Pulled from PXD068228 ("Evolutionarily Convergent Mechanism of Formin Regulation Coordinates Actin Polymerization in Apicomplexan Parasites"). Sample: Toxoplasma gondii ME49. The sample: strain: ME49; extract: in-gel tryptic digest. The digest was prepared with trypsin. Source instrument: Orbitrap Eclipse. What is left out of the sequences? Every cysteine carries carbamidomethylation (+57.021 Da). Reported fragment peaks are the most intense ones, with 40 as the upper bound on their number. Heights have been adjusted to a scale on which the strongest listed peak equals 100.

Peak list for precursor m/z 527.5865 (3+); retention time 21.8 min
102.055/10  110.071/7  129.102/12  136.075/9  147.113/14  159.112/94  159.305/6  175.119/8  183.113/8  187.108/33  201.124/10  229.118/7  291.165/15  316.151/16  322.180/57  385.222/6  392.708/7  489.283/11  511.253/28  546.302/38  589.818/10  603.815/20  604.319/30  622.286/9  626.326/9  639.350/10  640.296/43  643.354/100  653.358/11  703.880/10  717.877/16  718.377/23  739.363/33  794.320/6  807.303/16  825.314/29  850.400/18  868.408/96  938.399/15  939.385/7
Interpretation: GAEGHGGDSGLPGNSLR
Estimated probability: 0.90
Mods: none
Molecular formula: C63H101N23O25
Calculated monoisotopic mass: 1579.7339 Da
Precursor mass error: +2.4 ppm
Cleavages seen: 5 of 16
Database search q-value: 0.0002
Taxon: Toxoplasma gondii
Measured neutral mass: 1579.738 Da
Order not shown by the fragments: G1-G10, N14-L16
Annotated peaks:
- 102.055: imm(E)
- 110.071: imm(H)
- 175.119: y1
- 322.180: y6(2+)
- 489.283: y4
- 546.302: y5
- 626.326: y6-NH3
- 643.354: y6
- 807.303: b10-H2O
- 825.314: b10
- 938.399: b11